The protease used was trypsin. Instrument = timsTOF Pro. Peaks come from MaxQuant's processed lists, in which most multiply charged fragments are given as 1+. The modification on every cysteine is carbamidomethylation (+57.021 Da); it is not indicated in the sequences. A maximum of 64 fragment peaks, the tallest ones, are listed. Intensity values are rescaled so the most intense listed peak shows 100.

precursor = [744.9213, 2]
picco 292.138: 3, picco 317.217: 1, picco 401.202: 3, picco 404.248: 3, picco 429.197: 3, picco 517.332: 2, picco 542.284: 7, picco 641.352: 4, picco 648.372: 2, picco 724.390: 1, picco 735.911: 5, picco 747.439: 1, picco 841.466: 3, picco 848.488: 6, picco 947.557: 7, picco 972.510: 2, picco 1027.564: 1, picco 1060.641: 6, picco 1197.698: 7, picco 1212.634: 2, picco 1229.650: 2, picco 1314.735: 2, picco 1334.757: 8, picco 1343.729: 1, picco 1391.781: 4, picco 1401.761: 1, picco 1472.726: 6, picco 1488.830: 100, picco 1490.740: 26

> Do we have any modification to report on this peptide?
The answer is no.

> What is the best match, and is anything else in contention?
1. PGHHLVTVMLSGIK, probability 99%

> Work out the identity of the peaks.
292.14  b3
317.22  y3
401.20  a4
404.25  y4
429.20  b4
517.33  y5
542.28  b5
641.35  b6
648.37  y6
724.39  b7-H2O
735.91  p-H2O++
747.44  y7
841.47  b8
848.49  y8
947.56  y9
972.51  b9
1060.64  y10
1197.70  y11
1229.65  b12
1334.76  y12
1391.78  y13
1488.83  p

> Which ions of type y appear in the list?
y3, y4, y5, y6, y7, y8, y9, y10, y11, y12 and y13.

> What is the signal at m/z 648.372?
The signal at m/z 648.372 is annotated y6: the last 6 residues (MLSGIK), charge 1+.

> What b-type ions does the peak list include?
b3, b4, b5, b6, b8, b9 and b12.

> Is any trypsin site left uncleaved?
It has none.